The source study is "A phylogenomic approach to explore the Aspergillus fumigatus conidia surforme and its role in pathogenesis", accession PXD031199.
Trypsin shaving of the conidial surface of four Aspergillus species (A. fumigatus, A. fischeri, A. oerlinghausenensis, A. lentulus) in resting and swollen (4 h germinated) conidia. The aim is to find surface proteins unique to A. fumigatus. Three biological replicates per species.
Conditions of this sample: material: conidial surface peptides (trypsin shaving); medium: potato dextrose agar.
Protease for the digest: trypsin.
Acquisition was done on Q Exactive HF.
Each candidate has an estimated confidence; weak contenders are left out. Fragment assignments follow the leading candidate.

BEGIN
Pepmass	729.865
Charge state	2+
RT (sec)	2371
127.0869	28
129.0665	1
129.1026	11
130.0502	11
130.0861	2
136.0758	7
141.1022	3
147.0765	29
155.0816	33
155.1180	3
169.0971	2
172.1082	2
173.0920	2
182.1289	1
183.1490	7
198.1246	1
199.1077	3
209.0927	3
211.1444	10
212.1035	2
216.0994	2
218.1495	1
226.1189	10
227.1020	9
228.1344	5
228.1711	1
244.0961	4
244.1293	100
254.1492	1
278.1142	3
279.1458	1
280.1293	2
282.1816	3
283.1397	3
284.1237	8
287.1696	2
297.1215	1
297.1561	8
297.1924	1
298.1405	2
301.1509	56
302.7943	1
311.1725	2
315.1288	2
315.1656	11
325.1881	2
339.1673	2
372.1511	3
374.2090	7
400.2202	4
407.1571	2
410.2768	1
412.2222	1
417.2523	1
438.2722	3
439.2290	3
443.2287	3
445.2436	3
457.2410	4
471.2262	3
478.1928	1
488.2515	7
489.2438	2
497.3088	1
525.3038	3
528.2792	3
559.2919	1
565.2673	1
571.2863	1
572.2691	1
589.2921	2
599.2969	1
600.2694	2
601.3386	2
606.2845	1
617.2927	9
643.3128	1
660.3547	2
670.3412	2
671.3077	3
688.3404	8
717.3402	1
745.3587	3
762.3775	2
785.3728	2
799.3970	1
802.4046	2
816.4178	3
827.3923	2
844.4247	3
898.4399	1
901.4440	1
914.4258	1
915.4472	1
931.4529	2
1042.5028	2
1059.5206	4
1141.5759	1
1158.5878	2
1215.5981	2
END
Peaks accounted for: y_1 +Q 147.0765; y_3 +GP 301.1509; y_4 +V 400.2202; y_5 +G 457.2410; y_6 +A 528.2792; b_2 +DK 244.1293; b_3 +A 315.1656; b_4 +P 412.2222; b_5 +L 525.3038; b_7 +YN 802.4046; b_8 +E 931.4529; b_10 +AG 1059.5206; b_11 +V 1158.5878; b_12 +G 1215.5981; y_1-H2O 129.0665; y_1-NH3 130.0502; y_3-H2O 283.1397; y_3-NH3 284.1237; b_2-H2O 226.1189; b_2-NH3 227.1020; b_3-H2O 297.1561; b_3-NH3 298.1405; b_8-NH3 914.4258; b_11-NH3++ 571.2863; b_12-H2O++ 599.2969; a_3 287.1696; a_5 497.3088; GP-CO internal 127.0869; AP-CO internal 141.1022; GP internal 155.0816; AP internal 169.0971; PL-CO internal 183.1490; PL internal 211.1444; AGV internal 228.1344; VGP internal 254.1492; YN internal 278.1142; APL internal 282.1816; NEA-H2O internal 297.1215; KAP internal 297.1924; GVGP internal 311.1725; NEA internal 315.1288; NEAG internal 372.1511; PLY internal 374.2090; YNE internal 407.1571; KAPL internal 410.2768; APLY internal 445.2436; YNEA internal 478.1928; PLYN internal 488.2515; PLYNE internal 617.2927; Y immonium 136.0758
Leading candidate: DKAPLYNEAGVGPQ, probability 99%
Chemical formula: C64H99N17O22
Backbone bonds with an ion: 11 of 13
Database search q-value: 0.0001
Specificity: one end was not made by the enzyme